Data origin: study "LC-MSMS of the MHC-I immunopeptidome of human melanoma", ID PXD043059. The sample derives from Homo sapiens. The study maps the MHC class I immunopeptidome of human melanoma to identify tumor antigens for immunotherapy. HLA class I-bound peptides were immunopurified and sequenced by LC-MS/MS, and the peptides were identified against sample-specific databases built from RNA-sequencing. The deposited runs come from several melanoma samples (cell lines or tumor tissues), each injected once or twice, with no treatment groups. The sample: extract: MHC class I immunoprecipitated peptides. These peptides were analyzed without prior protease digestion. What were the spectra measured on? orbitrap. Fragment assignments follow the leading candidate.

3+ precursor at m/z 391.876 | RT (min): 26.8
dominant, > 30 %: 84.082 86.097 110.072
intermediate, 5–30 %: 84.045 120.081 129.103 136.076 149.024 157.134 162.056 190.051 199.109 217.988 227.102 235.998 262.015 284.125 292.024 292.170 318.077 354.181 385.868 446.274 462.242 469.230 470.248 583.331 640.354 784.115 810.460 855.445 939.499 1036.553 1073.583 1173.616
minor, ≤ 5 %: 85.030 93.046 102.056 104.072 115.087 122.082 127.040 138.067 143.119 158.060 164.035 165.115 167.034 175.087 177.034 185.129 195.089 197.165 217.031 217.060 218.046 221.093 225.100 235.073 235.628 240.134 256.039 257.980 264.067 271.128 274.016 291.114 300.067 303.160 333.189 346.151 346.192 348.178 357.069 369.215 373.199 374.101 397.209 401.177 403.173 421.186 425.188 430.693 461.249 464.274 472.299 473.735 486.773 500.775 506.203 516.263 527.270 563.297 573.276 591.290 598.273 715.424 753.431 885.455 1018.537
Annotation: 446.274 = y4, 583.331 = y5, 292.170 = y5²⁺, 640.354 = y6, 753.431 = y7, 810.460 = y8, 939.499 = y9, 470.248 = y9²⁺, 1036.553 = y10, 346.192 = y10³⁺, 421.186 = b4, 591.290 = b6, 461.249 = y9-H2O²⁺, 1018.537 = y10-H2O, 346.151 = b3-H2O, 403.173 = b4-H2O, 516.263 = b5-H2O, 573.276 = b6-H2O, 462.242 = b9-H2O²⁺, 563.297 = a6, 385.868 = precursor-H2O³⁺, 1173.616 = precursor, 195.089 = int(GH), 199.109 = int(PE-CO), 227.102 = int(PE), 284.125 = int(PEG), 397.209 = int(PEGL), 84.045 = immonium E-H2O, 86.097 = immonium L/I, 102.056 = immonium E, 110.072 = immonium H
Best candidate: HPEGLGHGRTL 99%
Mods: none
Formula: C50H80N18O15
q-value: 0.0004
From protein: Serine/threonine-protein kinase PINK1, mitochondrial (PINK1, Q9BXM7)
Protein positions: 304-314
Species: Homo sapiens